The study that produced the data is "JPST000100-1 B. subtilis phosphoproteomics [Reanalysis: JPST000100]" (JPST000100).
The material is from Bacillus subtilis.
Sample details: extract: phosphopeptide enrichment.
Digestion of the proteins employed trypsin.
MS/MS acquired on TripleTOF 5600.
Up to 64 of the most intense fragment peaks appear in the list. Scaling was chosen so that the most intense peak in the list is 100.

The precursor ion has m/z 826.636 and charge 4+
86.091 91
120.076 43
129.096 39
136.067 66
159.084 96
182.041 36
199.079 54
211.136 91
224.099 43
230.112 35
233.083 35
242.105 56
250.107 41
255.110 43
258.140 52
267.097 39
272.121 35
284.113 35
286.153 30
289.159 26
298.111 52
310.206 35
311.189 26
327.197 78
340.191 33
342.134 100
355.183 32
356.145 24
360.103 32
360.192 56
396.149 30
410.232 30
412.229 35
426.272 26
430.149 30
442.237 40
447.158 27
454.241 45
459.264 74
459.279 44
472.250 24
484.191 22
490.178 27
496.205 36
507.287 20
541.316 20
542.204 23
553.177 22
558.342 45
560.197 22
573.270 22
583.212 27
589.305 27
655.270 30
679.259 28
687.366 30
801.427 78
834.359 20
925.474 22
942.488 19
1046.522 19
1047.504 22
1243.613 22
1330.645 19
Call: YDDNFPLVVWQTGSGTQSNMNM[+15.9949]NEVVANR picked at isotope +1
Certainty: 0.25
Alternatives: YDDNFPLVVWQTGSGTQSNM[+15.9949]NMNEVVANR picked at isotope +1 (0.20)
Observed mass: 3302.515 Da (M+1 peak)
Interpreted peaks, assuming the first: 289.159 [y2] | 360.192 [y3] | 459.264 [y4] | 558.342 [y5] | 687.366 [y6] | 801.427 [y7] | 442.237 [y4-NH3] | 541.316 [y5-NH3]